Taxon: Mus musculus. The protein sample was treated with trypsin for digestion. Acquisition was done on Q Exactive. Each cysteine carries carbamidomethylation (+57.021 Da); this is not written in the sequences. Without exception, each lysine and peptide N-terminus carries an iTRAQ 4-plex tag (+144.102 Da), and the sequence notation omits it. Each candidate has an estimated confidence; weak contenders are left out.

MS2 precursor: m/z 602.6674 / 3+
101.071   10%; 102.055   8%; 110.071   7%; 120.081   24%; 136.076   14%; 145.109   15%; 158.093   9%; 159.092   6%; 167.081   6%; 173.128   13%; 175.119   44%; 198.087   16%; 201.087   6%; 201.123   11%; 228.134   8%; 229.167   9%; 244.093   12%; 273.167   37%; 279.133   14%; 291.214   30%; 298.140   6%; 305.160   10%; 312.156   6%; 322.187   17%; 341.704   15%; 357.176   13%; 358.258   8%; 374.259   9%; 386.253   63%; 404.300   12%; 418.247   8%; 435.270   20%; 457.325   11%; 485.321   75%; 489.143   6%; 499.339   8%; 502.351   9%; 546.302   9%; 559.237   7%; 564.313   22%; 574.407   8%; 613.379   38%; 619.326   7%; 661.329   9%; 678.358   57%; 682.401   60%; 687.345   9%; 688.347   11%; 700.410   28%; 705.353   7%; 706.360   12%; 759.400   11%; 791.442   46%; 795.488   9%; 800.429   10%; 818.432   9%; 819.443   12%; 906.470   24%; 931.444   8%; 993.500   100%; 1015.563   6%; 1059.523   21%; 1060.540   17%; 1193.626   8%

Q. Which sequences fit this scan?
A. QIVQSISDLNEIFR
Conf.: secure, 99%

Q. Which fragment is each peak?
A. y(1)+ at 175.119, y(2)+ at 322.187, y(3)+ at 435.270, y(4)+ at 564.313, y(5)+ at 678.358, y(6)+ at 791.442, y(7)+ at 906.470, y(8)+ at 993.500, y(10)+ at 1193.626, b(1)+ at 273.167, b(2)+ at 386.253, b(3)+ at 485.321, b(4)+ at 613.379, b(5)+ at 700.410, b(8)+ at 1015.563, y(1)-NH3+ at 158.093, y(2)-NH3+ at 305.160, y(3)-NH3+ at 418.247, y(4)-H2O+ at 546.302, b(5)-H2O+ at 682.401, b(6)-H2O+ at 795.488, a(2)+ at 358.258, a(3)+ at 457.325, int SI-CO at 173.128, int SI at 201.123, int VQ at 228.134, int NE at 244.093, int LNE at 357.176, Imm-Q at 101.071, Imm-E at 102.055, Imm-F at 120.081, cleaved tag at 145.109

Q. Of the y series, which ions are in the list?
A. y1, y2, y3, y4, y5, y6, y7, y8 and y10.

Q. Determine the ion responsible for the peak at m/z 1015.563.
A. Assignment for m/z 1015.563: b(8)+, i.e. the first 8 residues (QIVQSISD), charge 1+.

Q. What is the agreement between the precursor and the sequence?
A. The calculated value is m/z 602.6674, and the resulting error is -0.1 ppm.